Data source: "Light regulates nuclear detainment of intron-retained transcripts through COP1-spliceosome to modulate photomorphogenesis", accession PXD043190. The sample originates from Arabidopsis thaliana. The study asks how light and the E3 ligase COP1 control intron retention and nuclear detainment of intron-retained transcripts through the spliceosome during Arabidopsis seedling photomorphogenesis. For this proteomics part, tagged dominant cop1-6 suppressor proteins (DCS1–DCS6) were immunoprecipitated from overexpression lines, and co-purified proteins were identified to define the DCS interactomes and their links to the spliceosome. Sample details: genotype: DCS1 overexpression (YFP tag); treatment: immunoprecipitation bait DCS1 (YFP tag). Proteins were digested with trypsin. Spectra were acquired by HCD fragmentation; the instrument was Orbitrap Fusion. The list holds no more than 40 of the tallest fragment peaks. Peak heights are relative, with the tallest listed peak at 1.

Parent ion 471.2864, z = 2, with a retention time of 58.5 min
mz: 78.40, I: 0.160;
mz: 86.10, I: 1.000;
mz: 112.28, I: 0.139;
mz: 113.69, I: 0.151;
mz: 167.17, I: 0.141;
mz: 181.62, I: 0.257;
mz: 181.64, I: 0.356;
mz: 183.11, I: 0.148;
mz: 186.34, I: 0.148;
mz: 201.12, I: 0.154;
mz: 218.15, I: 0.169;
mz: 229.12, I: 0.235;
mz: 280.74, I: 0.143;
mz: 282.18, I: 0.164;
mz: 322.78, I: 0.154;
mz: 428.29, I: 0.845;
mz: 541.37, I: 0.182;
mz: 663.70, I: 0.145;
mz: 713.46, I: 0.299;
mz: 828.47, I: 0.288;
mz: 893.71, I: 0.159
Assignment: LDTALPIAK [99%]
Modified residues: none; Calculated mass: 940.5593 Da; Error: -1.2 ppm; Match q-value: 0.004; Precursor neutral mass: 940.558 Da; Cleavage: one end was not made by the enzyme; Order not shown by the fragments: T3-A4, P6-I7, A8-K9
Matched peaks:
y2: 218.15
y4: 428.29
y5: 541.37
y7: 713.46
y8: 828.47
b2: 229.12
a2: 201.12
internal-ALP: 282.18
imm. L/I: 86.10